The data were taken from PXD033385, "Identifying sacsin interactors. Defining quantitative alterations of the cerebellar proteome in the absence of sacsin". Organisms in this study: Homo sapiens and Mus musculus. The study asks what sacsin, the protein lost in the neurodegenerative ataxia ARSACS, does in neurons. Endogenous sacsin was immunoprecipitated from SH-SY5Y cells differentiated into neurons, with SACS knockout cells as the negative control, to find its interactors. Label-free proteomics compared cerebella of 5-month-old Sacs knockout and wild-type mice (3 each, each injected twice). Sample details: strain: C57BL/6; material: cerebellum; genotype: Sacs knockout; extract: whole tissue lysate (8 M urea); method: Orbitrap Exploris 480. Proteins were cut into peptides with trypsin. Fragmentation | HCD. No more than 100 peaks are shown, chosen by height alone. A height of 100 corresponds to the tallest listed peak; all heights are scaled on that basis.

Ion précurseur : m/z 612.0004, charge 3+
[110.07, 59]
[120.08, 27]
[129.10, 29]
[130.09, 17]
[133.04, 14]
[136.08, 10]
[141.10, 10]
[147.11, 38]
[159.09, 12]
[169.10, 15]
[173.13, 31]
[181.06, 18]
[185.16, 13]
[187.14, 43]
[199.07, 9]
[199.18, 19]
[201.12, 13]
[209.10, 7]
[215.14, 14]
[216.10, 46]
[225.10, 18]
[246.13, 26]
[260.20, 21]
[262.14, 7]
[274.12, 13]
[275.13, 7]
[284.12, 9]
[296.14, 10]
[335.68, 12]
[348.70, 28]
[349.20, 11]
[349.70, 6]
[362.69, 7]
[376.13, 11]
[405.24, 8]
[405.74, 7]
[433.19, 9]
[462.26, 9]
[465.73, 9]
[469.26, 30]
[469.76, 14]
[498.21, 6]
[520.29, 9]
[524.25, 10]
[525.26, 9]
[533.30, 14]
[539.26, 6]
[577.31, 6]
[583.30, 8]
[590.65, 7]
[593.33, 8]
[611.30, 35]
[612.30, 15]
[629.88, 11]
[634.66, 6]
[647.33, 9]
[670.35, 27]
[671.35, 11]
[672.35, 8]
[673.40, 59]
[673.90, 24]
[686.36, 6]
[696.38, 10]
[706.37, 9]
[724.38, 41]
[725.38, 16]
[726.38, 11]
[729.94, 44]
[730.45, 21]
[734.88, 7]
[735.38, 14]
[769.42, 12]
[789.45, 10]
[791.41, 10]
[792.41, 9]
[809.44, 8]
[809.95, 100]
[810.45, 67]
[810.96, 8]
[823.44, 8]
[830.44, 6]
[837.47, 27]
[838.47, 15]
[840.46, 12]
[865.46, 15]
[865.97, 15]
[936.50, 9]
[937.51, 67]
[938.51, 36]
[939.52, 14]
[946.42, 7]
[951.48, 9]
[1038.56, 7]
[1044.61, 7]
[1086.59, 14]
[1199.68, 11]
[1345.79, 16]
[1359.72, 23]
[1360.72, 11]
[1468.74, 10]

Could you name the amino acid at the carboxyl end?
Lysine, i.e. K.

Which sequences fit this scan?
{"SQC(cam)LSTLVRPVFGELK": "99%"}

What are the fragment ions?
imm F (120.08); y1-H2O (129.10); y1-NH3 (130.09); imm C(cam) (133.04); y1 (147.11); b2-NH3 (199.07); b2 (216.10); y2 (260.20); b3 (376.13); y5 (593.33); y11²⁺ (629.88); y12²⁺ (673.40); y12²⁺ M+1 (673.90); b12-NH3²⁺ (686.36); y13²⁺ (729.94); y7 (789.45); y14²⁺ (809.95); y14²⁺ M+1 (810.45); y14²⁺ M+2 (810.96); y15-NH3²⁺ (865.46); y15-NH3²⁺ M+1 (865.97); y9 (1044.61); y12 (1345.79)
Probable co-eluting peptide: LLSHC(cam)LLVTLASHHPADFTPAVHASLDK, 5+, precursor 610.92. Ions: y2 (262.14); y4 (462.26); y5 (533.30); b5 (611.30); y6 (670.35); b6 (724.38); y7 (769.42); b7 (837.47); y8 (840.46); y9 (937.51); y10 (1038.56); y14 (1468.74)